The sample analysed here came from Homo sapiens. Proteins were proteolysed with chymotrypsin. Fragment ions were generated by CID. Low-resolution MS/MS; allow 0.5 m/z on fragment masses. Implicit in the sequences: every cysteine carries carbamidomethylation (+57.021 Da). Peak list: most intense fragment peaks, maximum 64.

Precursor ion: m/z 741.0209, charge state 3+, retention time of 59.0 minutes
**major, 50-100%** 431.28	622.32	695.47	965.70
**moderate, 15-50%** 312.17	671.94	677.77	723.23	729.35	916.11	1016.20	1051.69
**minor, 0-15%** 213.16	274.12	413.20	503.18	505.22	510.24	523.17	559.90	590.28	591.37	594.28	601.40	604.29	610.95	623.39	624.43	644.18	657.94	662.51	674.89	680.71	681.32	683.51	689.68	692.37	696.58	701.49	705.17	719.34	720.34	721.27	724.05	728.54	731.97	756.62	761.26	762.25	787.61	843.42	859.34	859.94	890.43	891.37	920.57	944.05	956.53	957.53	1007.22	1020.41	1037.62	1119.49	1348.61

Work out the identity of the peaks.
y(3)-18: 274.12
b(8)^2: 510.24
b(9)^2: 559.90
b(10)^2: 624.43
b(16)^3: 644.18
b(11)-18^2 or b(17)-18^3: 671.94
b(17)^3: 677.77
b(5): 692.37
b(18)-18^3: 695.47
b(18)^3: 701.49
y(7)-17 or b(12)-18^2: 729.35
y(8)-18: 843.42
b(14)^2: 859.34
b(7): 890.43
b(15)^2: 916.11
b(16)^2: 965.70
b(17)-18^2: 1007.22
b(17)^2: 1016.20
b(18)^2: 1051.69

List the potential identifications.
- CKKCDPTEVELDNQIVTAT | 99%

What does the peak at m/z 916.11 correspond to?
The ion b(15)^2 gives the peak at m/z 916.11; it corresponds to the first 15 residues (CKKCDPTEVELDNQI), charge 2+.

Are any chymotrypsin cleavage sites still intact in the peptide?
missed=1; after L11.

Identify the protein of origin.
Immunoglobulin J chain (JCHAIN, P01591), residues 91 to 109.